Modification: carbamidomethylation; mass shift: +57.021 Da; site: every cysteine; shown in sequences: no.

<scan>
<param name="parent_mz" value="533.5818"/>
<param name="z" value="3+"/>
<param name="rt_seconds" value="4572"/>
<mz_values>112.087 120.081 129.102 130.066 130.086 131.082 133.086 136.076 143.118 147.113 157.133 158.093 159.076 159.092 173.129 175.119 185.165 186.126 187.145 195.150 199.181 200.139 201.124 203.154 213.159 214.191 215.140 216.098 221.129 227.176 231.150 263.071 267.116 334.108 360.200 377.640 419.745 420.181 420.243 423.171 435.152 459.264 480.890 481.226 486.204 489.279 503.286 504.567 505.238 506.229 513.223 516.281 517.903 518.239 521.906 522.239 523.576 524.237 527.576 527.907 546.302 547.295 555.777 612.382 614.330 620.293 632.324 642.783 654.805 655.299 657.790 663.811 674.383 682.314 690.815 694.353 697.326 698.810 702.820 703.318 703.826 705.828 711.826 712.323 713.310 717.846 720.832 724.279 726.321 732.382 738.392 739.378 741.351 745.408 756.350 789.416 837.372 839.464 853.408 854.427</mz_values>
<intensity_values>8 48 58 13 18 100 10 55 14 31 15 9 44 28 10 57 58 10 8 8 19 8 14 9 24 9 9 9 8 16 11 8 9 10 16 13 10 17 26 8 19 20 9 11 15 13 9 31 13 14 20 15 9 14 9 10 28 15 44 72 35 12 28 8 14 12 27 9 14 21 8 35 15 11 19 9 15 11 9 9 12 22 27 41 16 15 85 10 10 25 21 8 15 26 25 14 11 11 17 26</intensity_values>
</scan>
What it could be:
1. SANSELGGIWSVGQR and a calcium ion in place of two protons (+37.947 Da), position not fixed by the fragments	90%
Taxon: Homo sapiens; Measured neutral mass: 1597.724 Da
What each peak is: 131.082 (a2), 720.832 (y13(2+)), 527.907 (precursor-17(3+)), 175.119 (y1), 527.576 (precursor-18(3+)), 159.076 (b2), 712.323 (y13-17(2+)), 663.811 (y12(2+)), 546.302 (y5), 504.567 (y14(3+)), 159.092 (immonium W), 711.826 (y13-18(2+)), 732.382 (y6), 756.350 (y14(2+)), 655.299 (y12-17(2+)), 459.264 (y4), 360.200 (y3), 654.805 (y12-18(2+)), 620.293 (y11(2+)), 481.226 (y13(3+) 13C), 480.890 (y13(3+)), 158.093 (y1-17), 112.087 (immonium R-17)

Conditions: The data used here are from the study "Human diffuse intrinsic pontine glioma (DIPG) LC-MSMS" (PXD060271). The biological source of the sample is Homo sapiens. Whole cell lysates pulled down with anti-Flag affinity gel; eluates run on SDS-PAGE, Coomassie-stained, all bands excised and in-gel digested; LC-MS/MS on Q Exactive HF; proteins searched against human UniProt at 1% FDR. Protein digestion was performed with trypsin. Instrument = Q Exactive HF; fragmentation = HCD.